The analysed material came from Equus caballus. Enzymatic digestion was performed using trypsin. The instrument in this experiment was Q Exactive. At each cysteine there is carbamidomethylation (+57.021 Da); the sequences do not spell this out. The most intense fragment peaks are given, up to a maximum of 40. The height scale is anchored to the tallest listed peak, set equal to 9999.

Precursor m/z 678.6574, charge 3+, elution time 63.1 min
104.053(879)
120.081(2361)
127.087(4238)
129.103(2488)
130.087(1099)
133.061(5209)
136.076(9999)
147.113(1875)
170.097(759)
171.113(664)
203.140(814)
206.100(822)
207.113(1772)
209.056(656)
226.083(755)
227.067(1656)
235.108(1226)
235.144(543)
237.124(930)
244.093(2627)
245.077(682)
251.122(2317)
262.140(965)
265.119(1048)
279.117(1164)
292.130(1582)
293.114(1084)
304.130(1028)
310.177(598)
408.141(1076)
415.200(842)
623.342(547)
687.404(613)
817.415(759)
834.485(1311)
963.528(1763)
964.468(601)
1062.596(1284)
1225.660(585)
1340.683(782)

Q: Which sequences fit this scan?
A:
  DQGTYEDYVEGLRVFDK: 0.99

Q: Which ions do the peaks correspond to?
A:
120.08	imm(F)
129.10	y1-H2O
130.09	y1-NH3
136.08	imm(Y)
147.11	y1
171.11	internal GL
226.08	b2-H2O
227.07	b2-NH3
237.12	internal TY-CO
244.09	b2
245.08	internal ED
262.14	y2
265.12	internal TY
293.11	internal YE
408.14	internal YED
834.49	y7
963.53	y8
1062.60	y9
1225.66	y10
1340.68	y11

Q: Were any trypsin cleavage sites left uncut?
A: n = 1; after R13.

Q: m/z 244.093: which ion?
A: m/z 244.093 is due to b2, that is, the first 2 residues (DQ), charge 1+.

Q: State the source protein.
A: Myosin light polypeptide 6 (MYL6, A0A3Q2LC54), residues 82 to 98.